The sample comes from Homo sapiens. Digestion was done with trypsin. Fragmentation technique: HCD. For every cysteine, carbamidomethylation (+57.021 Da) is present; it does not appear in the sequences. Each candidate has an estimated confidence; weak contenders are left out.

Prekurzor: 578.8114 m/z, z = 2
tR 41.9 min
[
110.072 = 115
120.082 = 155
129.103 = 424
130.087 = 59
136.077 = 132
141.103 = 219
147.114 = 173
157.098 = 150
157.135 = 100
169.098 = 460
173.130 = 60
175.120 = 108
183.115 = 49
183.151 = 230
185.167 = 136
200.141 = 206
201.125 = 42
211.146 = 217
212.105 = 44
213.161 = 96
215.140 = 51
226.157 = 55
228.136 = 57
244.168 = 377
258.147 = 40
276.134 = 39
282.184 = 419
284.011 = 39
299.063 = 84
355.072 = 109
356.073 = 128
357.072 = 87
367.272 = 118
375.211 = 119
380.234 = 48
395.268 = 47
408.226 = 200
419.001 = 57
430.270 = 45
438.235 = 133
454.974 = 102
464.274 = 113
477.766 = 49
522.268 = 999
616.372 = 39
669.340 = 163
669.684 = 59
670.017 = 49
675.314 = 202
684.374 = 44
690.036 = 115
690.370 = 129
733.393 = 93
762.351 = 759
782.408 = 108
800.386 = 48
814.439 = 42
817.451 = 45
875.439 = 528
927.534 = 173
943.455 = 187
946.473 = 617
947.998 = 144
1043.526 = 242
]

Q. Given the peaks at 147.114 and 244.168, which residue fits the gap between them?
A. Here the gap is 97.054, a match for proline (P) with its residue mass of 97.053.

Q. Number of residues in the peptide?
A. 11 amino acid residues.

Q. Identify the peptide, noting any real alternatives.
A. LPALSGQDMPK
Probability correct: 0.90
Lower-ranked matches: -

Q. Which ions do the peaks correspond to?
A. 129.10: y1-H2O | 130.09: y1-NH3 | 141.10: internal PA-CO | 147.11: y1 | 169.10: internal PA | 173.13: internal LS-CO | 183.12: internal LS-H2O | 183.15: a2 | 201.13: internal LS | 211.15: b2 | 226.16: y2-H2O | 244.17: y2 | 258.15: internal LSG | 282.18: b3 | 367.27: a4 | 375.21: y3 | 395.27: b4 | 522.27: y10++ | 675.31: y6 | 762.35: y7 | 782.41: b8 | 875.44: y8 | 946.47: y9 | 1043.53: y10

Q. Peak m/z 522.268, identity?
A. The peak at m/z 522.268 is y10++: the last 10 residues (PALSGQDMPK), charge 2+.

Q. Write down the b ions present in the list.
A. b2, b3, b4 and b8.